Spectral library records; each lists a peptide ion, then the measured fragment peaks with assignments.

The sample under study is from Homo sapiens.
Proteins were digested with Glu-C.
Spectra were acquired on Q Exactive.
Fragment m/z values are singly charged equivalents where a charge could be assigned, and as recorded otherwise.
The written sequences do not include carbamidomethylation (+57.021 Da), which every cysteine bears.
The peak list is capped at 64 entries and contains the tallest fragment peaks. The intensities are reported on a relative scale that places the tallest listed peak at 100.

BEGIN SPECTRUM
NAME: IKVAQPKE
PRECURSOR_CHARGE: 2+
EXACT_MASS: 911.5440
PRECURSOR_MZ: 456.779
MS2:
(69.070 1)
(70.066 8) (imm. P)
(72.081 6) (imm. V)
(74.061 3)
(84.045 5) (imm. E-H2O)
(84.081 25) (imm. K-NH3)
(86.097 30) (imm. L/I)
(99.092 3)
(101.071 4) (imm. Q)
(101.108 2) (imm. K)
(102.055 4) (imm. E)
(110.071 4)
(113.071 1)
(115.087 2)
(120.081 4)
(127.087 4)
(129.102 100)
(130.050 3) (y1-H2O)
(131.081 4)
(138.055 37)
(148.060 7) (y1)
(155.081 4)
(159.076 4)
(173.092 2)
(197.164 1)
(200.103 1)
(202.053 6)
(219.080 3)
(219.098 1)
(226.155 20)
(242.186 6) (b2)
(244.165 5)
(256.165 3)
(276.155 2) (y2)
(299.171 2) (internal VAQ)
(325.210 1)
(327.201 2)
(341.254 3) (b3)
(344.936 3)
(362.947 4)
(373.208 29) (y3)
(382.713 1)
(438.235 1)
(438.923 2)
(483.256 1) (y4-H2O)
(484.238 3) (y4-NH3)
(572.303 4) (y5)
(618.282 3)
(671.372 15) (y6)
(782.439 5) (y7-NH3)
(799.466 14) (y7)
(911.473 3)
(912.570 11)
(921.451 4)
(992.490 12)
(1003.504 3)
(1021.516 6)
(1063.527 11)
(1073.512 2)
(1132.546 9)
(1150.558 43)
(1160.542 5)
(1233.597 8)
(1297.599 2)
END SPECTRUM
Confidence: 99%

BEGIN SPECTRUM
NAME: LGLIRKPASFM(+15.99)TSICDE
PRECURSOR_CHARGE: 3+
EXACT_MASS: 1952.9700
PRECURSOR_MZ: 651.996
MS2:
(136.076 7)
(148.060 40) (y1)
(161.092 6)
(167.055 7)
(169.133 9)
(171.076 8)
(185.055 19)
(197.128 6)
(203.066 6)
(225.043 8)
(228.050 6)
(239.094 11)
(245.076 17) (y2-H2O)
(248.069 8)
(258.108 8)
(259.092 6)
(263.087 40) (y2)
(276.064 19)
(284.196 9) (b3)
(285.008 6)
(299.060 9)
(341.016 7)
(355.068 26)
(359.026 96)
(405.106 6) (y3-H2O)
(423.117 12) (y3)
(429.088 14)
(430.088 16)
(537.780 5)
(553.381 10) (b5)
(681.476 6) (b6)
(729.388 18)
(958.534 6)
(959.537 8)
(1055.418 24)
(1083.441 8)
(1137.417 6)
(1155.428 38)
(1166.703 12) (b11-CH4SO)
(1173.439 42)
(1205.677 9)
(1230.701 14) (b11)
(1284.470 21)
(1302.481 100)
(1313.738 10) (b12-H2O)
(1331.751 7) (b12)
(1336.771 8)
(1354.786 7) (b13-CH4SO)
(1372.777 6)
(1382.756 13)
(1400.771 29) (b13-H2O)
(1418.781 19) (b13)
(1439.874 6)
(1450.684 7)
(1467.861 7) (b14-CH4SO)
(1503.869 14) (a14)
(1513.852 9) (b14-H2O)
(1531.868 7) (b14)
(1742.919 5) (b16-CH4SO)
(1806.923 11) (b16)
(1984.080 9)
(2048.075 15)
(2082.298 9)
(2110.298 11)
END SPECTRUM
Confidence: 99%